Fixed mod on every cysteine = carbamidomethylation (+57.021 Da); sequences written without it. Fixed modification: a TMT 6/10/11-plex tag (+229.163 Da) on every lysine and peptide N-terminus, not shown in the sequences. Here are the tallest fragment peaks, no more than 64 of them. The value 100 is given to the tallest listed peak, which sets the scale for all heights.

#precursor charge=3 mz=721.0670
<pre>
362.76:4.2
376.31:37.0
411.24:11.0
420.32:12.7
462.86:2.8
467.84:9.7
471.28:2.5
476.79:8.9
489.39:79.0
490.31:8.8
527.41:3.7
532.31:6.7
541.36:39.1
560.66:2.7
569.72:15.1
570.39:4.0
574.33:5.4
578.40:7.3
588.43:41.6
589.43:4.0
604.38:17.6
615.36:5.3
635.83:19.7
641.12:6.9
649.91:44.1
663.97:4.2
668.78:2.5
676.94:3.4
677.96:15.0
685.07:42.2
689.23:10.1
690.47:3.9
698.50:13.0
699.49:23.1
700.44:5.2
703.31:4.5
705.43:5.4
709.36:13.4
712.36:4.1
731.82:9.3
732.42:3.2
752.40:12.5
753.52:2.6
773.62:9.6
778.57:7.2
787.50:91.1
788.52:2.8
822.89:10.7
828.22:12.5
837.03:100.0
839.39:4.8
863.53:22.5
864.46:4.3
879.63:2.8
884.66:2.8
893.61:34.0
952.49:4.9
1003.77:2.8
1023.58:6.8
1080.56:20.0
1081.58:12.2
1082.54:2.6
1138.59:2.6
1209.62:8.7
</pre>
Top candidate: IQSGHSLEGCFQVIK (prob. 99%)
Modifications: only the fixed ones | Protein: Ubiquitin-like modifier-activating enzyme 6 (UBA6, A0AVT1) | Species: Homo sapiens | Measured neutral mass: 2160.179 Da
Labelled peaks:
<pre>
362.76:4.2 = none
376.31:37.0 = y1
411.24:11.0 = none
420.32:12.7 = b6 2+
462.86:2.8 = none
467.84:9.7 = b7-H2O 2+
471.28:2.5 = b2
476.79:8.9 = b7 2+
489.39:79.0 = y2
490.31:8.8 = y2 13C
527.41:3.7 = none
532.31:6.7 = none
541.36:39.1 = none
560.66:2.7 = none
569.72:15.1 = b9 2+
570.39:4.0 = none
574.33:5.4 = none
578.40:7.3 = none
588.43:41.6 = y3
589.43:4.0 = y3 13C
604.38:17.6 = none
615.36:5.3 = b4
635.83:19.7 = none
641.12:6.9 = none
649.91:44.1 = b10 2+
663.97:4.2 = none
668.78:2.5 = none
676.94:3.4 = none
677.96:15.0 = none
685.07:42.2 = none
689.23:10.1 = none
690.47:3.9 = none
698.50:13.0 = y4-H2O
699.49:23.1 = y4-NH3
700.44:5.2 = y4-NH3 13C
703.31:4.5 = none
705.43:5.4 = y10 2+
709.36:13.4 = none
712.36:4.1 = none
731.82:9.3 = none
732.42:3.2 = none
752.40:12.5 = b5
753.52:2.6 = b5 13C
773.62:9.6 = none
778.57:7.2 = none
787.50:91.1 = b12 2+
788.52:2.8 = none
822.89:10.7 = none
828.22:12.5 = none
837.03:100.0 = b13 2+
839.39:4.8 = b6
863.53:22.5 = y5
864.46:4.3 = y5 13C
879.63:2.8 = none
884.66:2.8 = none
893.61:34.0 = b14 2+
952.49:4.9 = b7
1003.77:2.8 = none
1023.58:6.8 = y6
1080.56:20.0 = y7
1081.58:12.2 = none
1082.54:2.6 = none
1138.59:2.6 = b9
1209.62:8.7 = y8
</pre>

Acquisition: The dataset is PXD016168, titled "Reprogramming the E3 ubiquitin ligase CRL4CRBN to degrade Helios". The sample analysed here came from Homo sapiens. Conditions of this sample: run type: fraction series; strain: Jurkat; material: cells; health: T-cell acute lymphoblastic leukemia cell line; time: 4 hours; tmt channels: vehicle (DMSO) x3, ALV1 1 µM, ALV2 1 µM; fraction: 2. The protein sample was treated with trypsin for digestion. The fragmentation method was CID, and the measurements were made on Orbitrap Fusion Lumos. Fragment tolerance: 0.5 m/z.